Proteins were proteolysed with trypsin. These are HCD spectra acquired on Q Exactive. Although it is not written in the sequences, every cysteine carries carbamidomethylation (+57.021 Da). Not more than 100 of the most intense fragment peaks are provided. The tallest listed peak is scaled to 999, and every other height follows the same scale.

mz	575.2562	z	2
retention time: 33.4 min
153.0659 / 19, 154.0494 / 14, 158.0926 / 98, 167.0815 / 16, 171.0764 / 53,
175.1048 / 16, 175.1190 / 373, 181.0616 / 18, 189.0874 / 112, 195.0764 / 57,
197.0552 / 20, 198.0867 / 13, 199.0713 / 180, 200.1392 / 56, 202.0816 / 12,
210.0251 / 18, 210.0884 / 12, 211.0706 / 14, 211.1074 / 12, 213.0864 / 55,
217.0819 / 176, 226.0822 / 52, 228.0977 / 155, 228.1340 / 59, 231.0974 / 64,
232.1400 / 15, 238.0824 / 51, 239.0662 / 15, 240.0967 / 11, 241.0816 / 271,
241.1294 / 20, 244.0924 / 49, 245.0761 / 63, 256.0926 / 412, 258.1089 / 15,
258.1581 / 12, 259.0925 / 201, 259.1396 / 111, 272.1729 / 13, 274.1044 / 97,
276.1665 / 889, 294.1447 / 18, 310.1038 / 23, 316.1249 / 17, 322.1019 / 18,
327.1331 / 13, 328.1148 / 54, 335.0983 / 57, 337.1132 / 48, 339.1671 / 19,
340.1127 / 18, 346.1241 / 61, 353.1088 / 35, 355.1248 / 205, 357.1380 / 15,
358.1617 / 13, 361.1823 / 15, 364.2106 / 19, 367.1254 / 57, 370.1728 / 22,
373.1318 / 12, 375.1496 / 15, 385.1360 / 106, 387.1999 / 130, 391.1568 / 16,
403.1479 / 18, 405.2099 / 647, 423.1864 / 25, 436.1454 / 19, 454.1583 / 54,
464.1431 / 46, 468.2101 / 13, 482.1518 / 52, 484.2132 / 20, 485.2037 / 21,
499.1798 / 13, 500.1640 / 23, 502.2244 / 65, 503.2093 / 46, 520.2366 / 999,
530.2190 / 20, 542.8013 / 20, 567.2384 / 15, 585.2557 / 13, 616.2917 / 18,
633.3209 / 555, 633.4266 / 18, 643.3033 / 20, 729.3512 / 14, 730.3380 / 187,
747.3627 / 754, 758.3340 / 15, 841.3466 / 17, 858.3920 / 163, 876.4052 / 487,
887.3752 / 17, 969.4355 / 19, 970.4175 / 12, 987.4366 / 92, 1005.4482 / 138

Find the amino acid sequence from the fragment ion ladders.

The precursor is at m/z 575.2562, its charge is 2+, and its neutral mass is 1148.498 Da.

y-ion ladder, read starting at the C-terminus, from H2O plus a proton (19.018):
y1 175.1190: +156.1012 = R
y2 276.1665: +101.0475 = T
y3 405.2099: +129.0434 = E
y4 520.2366: +115.0267 = D
y5 633.3209: +113.0843 = L/I
y6 747.3627: +114.0418 = N
y7 876.4052: +129.0425 = E
y8 1005.4482: +129.0430 = E
MH+ exceeds the last y ion by 144.06, corresponding to a gap (could be G + S, in either order)

b ladder, starting at 1.007 for a proton, read from the N-terminus:
b ion 274.1044: +273.0971 = a gap (could be C(+57.02) + L/I, or S + W, in either order)
b ion 403.1479: +129.0435 = E

Result: {144.06}EENLDETR, incomplete where a mass is shown. L = Leu or Ile.

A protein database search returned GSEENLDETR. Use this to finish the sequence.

- GS: calculated 144.053, observed 144.06
Its calculated mass is 1148.495 Da, and the precursor gives 1148.498.

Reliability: 99%
Labelled peaks: 175.1190 y1, 276.1665 y2, 405.2099 y3, 520.2366 y4, 633.3209 y5, 747.3627 y6, 876.4052 y7, 1005.4482 y8, 274.1044 b3, 403.1479 b4, 158.0926 y1-NH3, 258.1581 y2-H2O, 259.1396 y2-NH3, 387.1999 y3-H2O, 502.2244 y4-H2O, 503.2093 y4-NH3, 616.2917 y5-NH3, 729.3512 y6-H2O, 730.3380 y6-NH3, 858.3920 y7-H2O, 987.4366 y8-H2O, 256.0926 b3-H2O, 385.1360 b4-H2O, 499.1798 b5-H2O, 500.1640 b5-NH3, 375.1496 a4, 189.0874 int SE-CO, 199.0713 int SE-H2O, 200.1392 int NL-CO, 213.0864 int ET-H2O, 217.0819 int SE, 226.0822 int EN-H2O, 228.1340 int NL, 231.0974 int ET, 241.0816 int EE-H2O, 244.0924 int EN, 245.0761 int DE, 259.0925 int EE, 328.1148 int SEE-H2O, 346.1241 int SEE, 358.1617 int LDE